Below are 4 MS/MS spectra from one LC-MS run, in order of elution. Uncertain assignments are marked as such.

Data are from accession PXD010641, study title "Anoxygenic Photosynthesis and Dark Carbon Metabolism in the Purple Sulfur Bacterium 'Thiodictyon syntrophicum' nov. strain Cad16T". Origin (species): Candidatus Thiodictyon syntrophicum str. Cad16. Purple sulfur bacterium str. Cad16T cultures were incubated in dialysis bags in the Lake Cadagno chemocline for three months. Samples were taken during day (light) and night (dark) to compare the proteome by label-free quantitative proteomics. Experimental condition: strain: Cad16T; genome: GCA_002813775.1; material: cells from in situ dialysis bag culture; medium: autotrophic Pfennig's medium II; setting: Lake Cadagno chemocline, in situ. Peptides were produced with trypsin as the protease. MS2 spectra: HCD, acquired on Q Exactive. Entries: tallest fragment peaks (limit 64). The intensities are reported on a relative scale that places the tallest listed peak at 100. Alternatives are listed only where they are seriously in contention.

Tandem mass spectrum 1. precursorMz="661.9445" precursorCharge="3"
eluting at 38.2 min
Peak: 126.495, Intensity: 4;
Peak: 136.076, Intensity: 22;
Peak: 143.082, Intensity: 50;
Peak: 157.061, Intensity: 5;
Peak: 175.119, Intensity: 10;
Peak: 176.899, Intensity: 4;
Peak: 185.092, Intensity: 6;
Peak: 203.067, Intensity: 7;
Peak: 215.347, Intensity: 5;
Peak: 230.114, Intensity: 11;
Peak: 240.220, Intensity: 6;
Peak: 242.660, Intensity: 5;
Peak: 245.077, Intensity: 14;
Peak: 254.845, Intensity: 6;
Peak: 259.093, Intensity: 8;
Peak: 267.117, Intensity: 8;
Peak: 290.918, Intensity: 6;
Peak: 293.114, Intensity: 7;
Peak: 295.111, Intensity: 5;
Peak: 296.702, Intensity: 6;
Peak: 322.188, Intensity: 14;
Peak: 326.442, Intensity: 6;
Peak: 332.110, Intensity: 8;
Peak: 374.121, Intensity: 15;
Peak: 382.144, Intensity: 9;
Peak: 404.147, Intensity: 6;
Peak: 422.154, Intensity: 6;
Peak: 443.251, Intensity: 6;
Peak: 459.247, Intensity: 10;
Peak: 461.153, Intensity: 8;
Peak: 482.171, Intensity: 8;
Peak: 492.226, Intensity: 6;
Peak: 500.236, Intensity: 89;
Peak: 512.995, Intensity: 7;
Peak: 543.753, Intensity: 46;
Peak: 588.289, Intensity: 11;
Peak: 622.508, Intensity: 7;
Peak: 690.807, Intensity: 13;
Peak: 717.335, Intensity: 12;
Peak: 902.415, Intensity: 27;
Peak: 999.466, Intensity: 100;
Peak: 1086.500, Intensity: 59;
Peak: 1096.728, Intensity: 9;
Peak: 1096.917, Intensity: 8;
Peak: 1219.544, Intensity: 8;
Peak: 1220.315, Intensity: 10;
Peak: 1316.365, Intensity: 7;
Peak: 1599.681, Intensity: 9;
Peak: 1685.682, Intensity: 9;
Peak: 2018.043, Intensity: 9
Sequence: AASDEEYMSPGQEEHFR as its M+1 isotope - almost certain, 99%
Chemical formula: C83H119N23O32S
Cleavages seen: 11 of 16
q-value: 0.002
From protein: RNA polymerase-binding transcription factor DksA (dksA, A0A2K8UC87)
Protein positions: 24-40
Protein's organism: Candidatus Thiodictyon
Assignments:
Peak: 126.495, Intensity: 4 [unassigned];
Peak: 136.076, Intensity: 22 [imm(Y)];
Peak: 143.082, Intensity: 50 [b(2)];
Peak: 157.061, Intensity: 5 [unassigned];
Peak: 175.119, Intensity: 10 [y(1)];
Peak: 176.899, Intensity: 4 [unassigned];
Peak: 185.092, Intensity: 6 [int. SP];
Peak: 203.067, Intensity: 7 [int. SD];
Peak: 215.347, Intensity: 5 [unassigned];
Peak: 230.114, Intensity: 11 [b(3)];
Peak: 240.220, Intensity: 6 [unassigned];
Peak: 242.660, Intensity: 5 [unassigned];
Peak: 245.077, Intensity: 14 [int. DE];
Peak: 254.845, Intensity: 6 [unassigned];
Peak: 259.093, Intensity: 8 [int. EE];
Peak: 267.117, Intensity: 8 [int. YM-CO];
Peak: 290.918, Intensity: 6 [unassigned];
Peak: 293.114, Intensity: 7 [int. EY];
Peak: 295.111, Intensity: 5 [int. YM];
Peak: 296.702, Intensity: 6 [unassigned];
Peak: 322.188, Intensity: 14 [y(2)];
Peak: 326.442, Intensity: 6 [unassigned];
Peak: 332.110, Intensity: 8 [int. SDE];
Peak: 374.121, Intensity: 15 [int. DEE];
Peak: 382.144, Intensity: 9 [int. YMS];
Peak: 404.147, Intensity: 6 [int. EEY-H2O];
Peak: 422.154, Intensity: 6 [int. EEY];
Peak: 443.251, Intensity: 6 [unassigned];
Peak: 459.247, Intensity: 10 [y(3)];
Peak: 461.153, Intensity: 8 [int. SDEE];
Peak: 482.171, Intensity: 8 [unassigned];
Peak: 492.226, Intensity: 6 [unassigned];
Peak: 500.236, Intensity: 89 [y(8)^2];
Peak: 512.995, Intensity: 7 [unassigned];
Peak: 543.753, Intensity: 46 [y(9)^2];
Peak: 588.289, Intensity: 11 [y(4)];
Peak: 622.508, Intensity: 7 [unassigned];
Peak: 690.807, Intensity: 13 [y(11)^2];
Peak: 717.335, Intensity: 12 [y(5)];
Peak: 902.415, Intensity: 27 [y(7)];
Peak: 999.466, Intensity: 100 [y(8)];
Peak: 1086.500, Intensity: 59 [y(9)];
Peak: 1096.728, Intensity: 9 [unassigned];
Peak: 1096.917, Intensity: 8 [unassigned];
Peak: 1219.544, Intensity: 8 [unassigned];
Peak: 1220.315, Intensity: 10 [unassigned];
Peak: 1316.365, Intensity: 7 [unassigned];
Peak: 1599.681, Intensity: 9 [unassigned];
Peak: 1685.682, Intensity: 9 [unassigned];
Peak: 2018.043, Intensity: 9 [unassigned]

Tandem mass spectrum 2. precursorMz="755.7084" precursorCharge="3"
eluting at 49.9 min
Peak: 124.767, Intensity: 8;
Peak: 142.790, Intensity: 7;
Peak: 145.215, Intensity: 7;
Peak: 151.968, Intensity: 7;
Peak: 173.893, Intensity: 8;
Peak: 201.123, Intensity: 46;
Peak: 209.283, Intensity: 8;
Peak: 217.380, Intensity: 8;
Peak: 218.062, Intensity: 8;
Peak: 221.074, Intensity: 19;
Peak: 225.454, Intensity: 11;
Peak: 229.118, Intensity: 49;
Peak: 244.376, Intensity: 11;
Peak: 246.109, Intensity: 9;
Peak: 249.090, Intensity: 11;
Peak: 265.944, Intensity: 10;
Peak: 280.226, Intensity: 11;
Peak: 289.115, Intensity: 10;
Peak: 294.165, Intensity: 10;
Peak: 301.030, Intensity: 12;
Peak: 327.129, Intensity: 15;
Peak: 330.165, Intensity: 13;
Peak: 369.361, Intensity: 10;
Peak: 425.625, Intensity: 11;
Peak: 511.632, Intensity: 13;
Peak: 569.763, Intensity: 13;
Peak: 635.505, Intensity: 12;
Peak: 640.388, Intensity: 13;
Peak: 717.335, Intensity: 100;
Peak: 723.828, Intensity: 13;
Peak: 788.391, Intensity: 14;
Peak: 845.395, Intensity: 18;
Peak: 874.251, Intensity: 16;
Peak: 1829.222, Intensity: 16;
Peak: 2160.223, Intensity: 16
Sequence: VETDLAPHSIVEQQPQMEGR as its M+1 isotope - about even, 60%; something unlisted - about even, 40%
Assignments:
Peak: 124.767, Intensity: 8 [unassigned];
Peak: 142.790, Intensity: 7 [unassigned];
Peak: 145.215, Intensity: 7 [unassigned];
Peak: 151.968, Intensity: 7 [unassigned];
Peak: 173.893, Intensity: 8 [unassigned];
Peak: 201.123, Intensity: 46 [a(2)];
Peak: 209.283, Intensity: 8 [unassigned];
Peak: 217.380, Intensity: 8 [unassigned];
Peak: 218.062, Intensity: 8 [unassigned];
Peak: 221.074, Intensity: 19 [unassigned];
Peak: 225.454, Intensity: 11 [unassigned];
Peak: 229.118, Intensity: 49 [b(2)];
Peak: 244.376, Intensity: 11 [unassigned];
Peak: 246.109, Intensity: 9 [unassigned];
Peak: 249.090, Intensity: 11 [unassigned];
Peak: 265.944, Intensity: 10 [unassigned];
Peak: 280.226, Intensity: 11 [unassigned];
Peak: 289.115, Intensity: 10 [unassigned];
Peak: 294.165, Intensity: 10 [unassigned];
Peak: 301.030, Intensity: 12 [unassigned];
Peak: 327.129, Intensity: 15 [unassigned];
Peak: 330.165, Intensity: 13 [b(3)];
Peak: 369.361, Intensity: 10 [unassigned];
Peak: 425.625, Intensity: 11 [unassigned];
Peak: 511.632, Intensity: 13 [unassigned];
Peak: 569.763, Intensity: 13 [unassigned];
Peak: 635.505, Intensity: 12 [unassigned];
Peak: 640.388, Intensity: 13 [unassigned];
Peak: 717.335, Intensity: 100 [y(6)];
Peak: 723.828, Intensity: 13 [unassigned];
Peak: 788.391, Intensity: 14 [unassigned];
Peak: 845.395, Intensity: 18 [y(7)];
Peak: 874.251, Intensity: 16 [unassigned];
Peak: 1829.222, Intensity: 16 [unassigned];
Peak: 2160.223, Intensity: 16 [unassigned]

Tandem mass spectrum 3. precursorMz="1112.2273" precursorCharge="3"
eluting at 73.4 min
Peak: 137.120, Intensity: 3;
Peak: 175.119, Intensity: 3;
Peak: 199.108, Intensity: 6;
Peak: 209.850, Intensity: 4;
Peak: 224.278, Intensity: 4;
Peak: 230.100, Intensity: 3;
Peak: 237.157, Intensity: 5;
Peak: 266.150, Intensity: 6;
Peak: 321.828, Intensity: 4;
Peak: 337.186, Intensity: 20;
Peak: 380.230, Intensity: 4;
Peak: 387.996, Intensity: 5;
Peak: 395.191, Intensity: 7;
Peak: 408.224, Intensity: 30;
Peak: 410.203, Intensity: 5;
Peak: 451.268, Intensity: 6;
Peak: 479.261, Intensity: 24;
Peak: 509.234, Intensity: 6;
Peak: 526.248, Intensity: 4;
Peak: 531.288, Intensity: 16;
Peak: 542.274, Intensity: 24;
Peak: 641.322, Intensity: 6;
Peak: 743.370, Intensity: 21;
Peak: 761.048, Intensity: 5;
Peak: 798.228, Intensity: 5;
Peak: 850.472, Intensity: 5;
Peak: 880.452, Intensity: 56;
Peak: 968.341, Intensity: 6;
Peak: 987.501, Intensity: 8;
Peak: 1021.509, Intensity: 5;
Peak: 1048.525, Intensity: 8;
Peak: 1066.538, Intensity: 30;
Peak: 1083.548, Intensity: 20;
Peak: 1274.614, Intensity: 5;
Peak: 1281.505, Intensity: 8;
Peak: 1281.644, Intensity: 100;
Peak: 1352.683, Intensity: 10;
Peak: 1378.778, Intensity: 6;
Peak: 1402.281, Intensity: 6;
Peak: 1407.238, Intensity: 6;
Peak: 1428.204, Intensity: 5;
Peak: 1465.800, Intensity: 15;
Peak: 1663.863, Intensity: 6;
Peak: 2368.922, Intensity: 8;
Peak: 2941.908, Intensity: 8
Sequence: ALDPEPASATLPEPANPPAAAAPTPTAAPDAAVDR as its M+1 isotope - highly likely, 90%
Chemical formula: C145H229N39O51
Cleavages seen: 10 of 34
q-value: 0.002
From protein: Glycogen synthase (glgA, A0A2K8U7K7)
Protein positions: 137-171
Protein's organism: Candidatus Thiodictyon
Assignments:
Peak: 137.120, Intensity: 3 [unassigned];
Peak: 175.119, Intensity: 3 [y(1)];
Peak: 199.108, Intensity: 6 [int. PT];
Peak: 209.850, Intensity: 4 [unassigned];
Peak: 224.278, Intensity: 4 [unassigned];
Peak: 230.100, Intensity: 3 [unassigned];
Peak: 237.157, Intensity: 5 [unassigned];
Peak: 266.150, Intensity: 6 [y(5)^2];
Peak: 321.828, Intensity: 4 [unassigned];
Peak: 337.186, Intensity: 20 [int. PPAA];
Peak: 380.230, Intensity: 4 [unassigned];
Peak: 387.996, Intensity: 5 [unassigned];
Peak: 395.191, Intensity: 7 [int. PEPA];
Peak: 408.224, Intensity: 30 [int. PPAAA];
Peak: 410.203, Intensity: 5 [unassigned];
Peak: 451.268, Intensity: 6 [unassigned];
Peak: 479.261, Intensity: 24 [int. PPAAAA];
Peak: 509.234, Intensity: 6 [int. PEPAN];
Peak: 526.248, Intensity: 4 [b(5)];
Peak: 531.288, Intensity: 16 [y(5)];
Peak: 542.274, Intensity: 24 [y(11)^2];
Peak: 641.322, Intensity: 6 [y(13)^2];
Peak: 743.370, Intensity: 21 [y(7)];
Peak: 761.048, Intensity: 5 [unassigned];
Peak: 798.228, Intensity: 5 [unassigned];
Peak: 850.472, Intensity: 5 [unassigned];
Peak: 880.452, Intensity: 56 [y(19)^2];
Peak: 968.341, Intensity: 6 [unassigned];
Peak: 987.501, Intensity: 8 [unassigned];
Peak: 1021.509, Intensity: 5 [y(22)^2];
Peak: 1048.525, Intensity: 8 [b(11)-H2O];
Peak: 1066.538, Intensity: 30 [b(11)];
Peak: 1083.548, Intensity: 20 [y(11)];
Peak: 1274.614, Intensity: 5 [b(13)-H2O];
Peak: 1281.505, Intensity: 8 [unassigned];
Peak: 1281.644, Intensity: 100 [y(13)];
Peak: 1352.683, Intensity: 10 [y(14)];
Peak: 1378.778, Intensity: 6 [unassigned];
Peak: 1402.281, Intensity: 6 [unassigned];
Peak: 1407.238, Intensity: 6 [unassigned];
Peak: 1428.204, Intensity: 5 [unassigned];
Peak: 1465.800, Intensity: 15 [unassigned];
Peak: 1663.863, Intensity: 6 [unassigned];
Peak: 2368.922, Intensity: 8 [unassigned];
Peak: 2941.908, Intensity: 8 [unassigned]

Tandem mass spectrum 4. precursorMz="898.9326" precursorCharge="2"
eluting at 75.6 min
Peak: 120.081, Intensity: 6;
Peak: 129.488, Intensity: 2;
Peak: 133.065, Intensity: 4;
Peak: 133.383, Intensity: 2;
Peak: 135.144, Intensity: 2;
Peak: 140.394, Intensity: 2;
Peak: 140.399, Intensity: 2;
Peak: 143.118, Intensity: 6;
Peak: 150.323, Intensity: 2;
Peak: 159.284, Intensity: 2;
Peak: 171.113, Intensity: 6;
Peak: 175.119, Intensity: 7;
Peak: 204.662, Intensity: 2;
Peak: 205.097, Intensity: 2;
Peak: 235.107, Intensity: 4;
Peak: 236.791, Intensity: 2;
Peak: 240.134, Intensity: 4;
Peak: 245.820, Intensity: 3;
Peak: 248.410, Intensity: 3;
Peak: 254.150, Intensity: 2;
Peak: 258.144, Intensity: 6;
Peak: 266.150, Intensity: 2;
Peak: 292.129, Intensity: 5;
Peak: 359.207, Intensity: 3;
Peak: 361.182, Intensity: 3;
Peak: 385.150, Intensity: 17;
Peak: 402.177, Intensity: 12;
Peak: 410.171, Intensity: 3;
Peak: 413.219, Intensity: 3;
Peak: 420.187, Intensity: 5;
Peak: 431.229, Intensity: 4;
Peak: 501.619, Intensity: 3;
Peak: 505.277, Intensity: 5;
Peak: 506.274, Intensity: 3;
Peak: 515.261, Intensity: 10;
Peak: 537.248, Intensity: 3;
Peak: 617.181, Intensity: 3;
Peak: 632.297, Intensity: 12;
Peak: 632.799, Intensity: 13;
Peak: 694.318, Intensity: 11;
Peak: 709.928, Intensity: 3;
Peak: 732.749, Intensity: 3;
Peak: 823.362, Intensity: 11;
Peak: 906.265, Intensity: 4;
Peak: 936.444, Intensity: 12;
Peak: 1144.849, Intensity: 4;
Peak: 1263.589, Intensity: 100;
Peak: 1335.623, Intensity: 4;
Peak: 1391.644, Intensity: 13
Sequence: GLSFGAPTELETTMADR as its M+1 isotope - almost certain, 99%
Chemical formula: C76H122N20O28S
Cleavages seen: 9 of 16
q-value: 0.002
From protein: Glutamate-1-semialdehyde 2,1-aminomutase (hemL, A0A2K8U3L3)
Protein positions: 82-98
Protein's organism: Candidatus Thiodictyon
Assignments:
Peak: 120.081, Intensity: 6 [imm(F)];
Peak: 129.488, Intensity: 2 [unassigned];
Peak: 133.065, Intensity: 4 [unassigned];
Peak: 133.383, Intensity: 2 [unassigned];
Peak: 135.144, Intensity: 2 [unassigned];
Peak: 140.394, Intensity: 2 [unassigned];
Peak: 140.399, Intensity: 2 [unassigned];
Peak: 143.118, Intensity: 6 [a(2)];
Peak: 150.323, Intensity: 2 [unassigned];
Peak: 159.284, Intensity: 2 [unassigned];
Peak: 171.113, Intensity: 6 [b(2)];
Peak: 175.119, Intensity: 7 [y(1)];
Peak: 204.662, Intensity: 2 [unassigned];
Peak: 205.097, Intensity: 2 [int. FG];
Peak: 235.107, Intensity: 4 [int. SF];
Peak: 236.791, Intensity: 2 [unassigned];
Peak: 240.134, Intensity: 4 [b(3)-H2O];
Peak: 245.820, Intensity: 3 [unassigned];
Peak: 248.410, Intensity: 3 [unassigned];
Peak: 254.150, Intensity: 2 [unassigned];
Peak: 258.144, Intensity: 6 [b(3)];
Peak: 266.150, Intensity: 2 [unassigned];
Peak: 292.129, Intensity: 5 [int. SFG];
Peak: 359.207, Intensity: 3 [unassigned];
Peak: 361.182, Intensity: 3 [y(3)];
Peak: 385.150, Intensity: 17 [unassigned];
Peak: 402.177, Intensity: 12 [unassigned];
Peak: 410.171, Intensity: 3 [unassigned];
Peak: 413.219, Intensity: 3 [unassigned];
Peak: 420.187, Intensity: 5 [unassigned];
Peak: 431.229, Intensity: 4 [unassigned];
Peak: 501.619, Intensity: 3 [unassigned];
Peak: 505.277, Intensity: 5 [unassigned];
Peak: 506.274, Intensity: 3 [unassigned];
Peak: 515.261, Intensity: 10 [b(6)-H2O];
Peak: 537.248, Intensity: 3 [unassigned];
Peak: 617.181, Intensity: 3 [unassigned];
Peak: 632.297, Intensity: 12 [y(11)^2];
Peak: 632.799, Intensity: 13 [y(11)^2 13C];
Peak: 694.318, Intensity: 11 [y(6)];
Peak: 709.928, Intensity: 3 [unassigned];
Peak: 732.749, Intensity: 3 [unassigned];
Peak: 823.362, Intensity: 11 [y(7)];
Peak: 906.265, Intensity: 4 [unassigned];
Peak: 936.444, Intensity: 12 [y(8)];
Peak: 1144.849, Intensity: 4 [unassigned];
Peak: 1263.589, Intensity: 100 [y(11)];
Peak: 1335.623, Intensity: 4 [unassigned];
Peak: 1391.644, Intensity: 13 [y(13)]